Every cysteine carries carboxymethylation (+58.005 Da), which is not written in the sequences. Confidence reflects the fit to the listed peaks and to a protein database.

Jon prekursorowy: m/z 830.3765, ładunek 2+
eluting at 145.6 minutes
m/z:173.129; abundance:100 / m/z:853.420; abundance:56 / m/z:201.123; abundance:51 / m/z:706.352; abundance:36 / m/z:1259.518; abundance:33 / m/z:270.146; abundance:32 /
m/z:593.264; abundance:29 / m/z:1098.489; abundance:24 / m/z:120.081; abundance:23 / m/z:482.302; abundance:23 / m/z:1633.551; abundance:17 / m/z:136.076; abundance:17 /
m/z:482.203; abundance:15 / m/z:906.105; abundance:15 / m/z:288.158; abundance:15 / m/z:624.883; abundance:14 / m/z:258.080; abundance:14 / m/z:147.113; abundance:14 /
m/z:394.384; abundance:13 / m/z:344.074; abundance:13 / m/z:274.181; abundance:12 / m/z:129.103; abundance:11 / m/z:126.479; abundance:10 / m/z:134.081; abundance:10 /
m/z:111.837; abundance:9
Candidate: SLSLCNMFLDEMAK (99%)
PTMs: only the fixed ones
Chemical formula: C70H114N16O24S3
Calculated monoisotopic mass: 1658.7354 Da
Cleavages seen: 8 of 13
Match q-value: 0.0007
Protein match: Nck-associated protein 1 (NCKAP1, Q9Y2A7)
Organism: Homo sapiens
Order not shown by the fragments: S1-L2, N6-M7, D10-A13
Peak annotations:
120.081 → imm. F
129.103 → y1-H2O+
147.113 → y1+
173.129 → a2+
201.123 → b2+
270.146 → b3-H2O+
288.158 → b3+
593.264 → y5+
706.352 → y6+
853.420 → y7+
1098.489 → y9+
1259.518 → y10+

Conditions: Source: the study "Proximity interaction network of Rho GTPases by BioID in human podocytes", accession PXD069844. This one is from Homo sapiens. Sample conditions: material: immortalized podocytes, streptavidin pulldown; treatment: BioID bait Rac1; genotype: nucleotide-free mutant. Proteolytic enzyme: trypsin. Recorded on Orbitrap Fusion.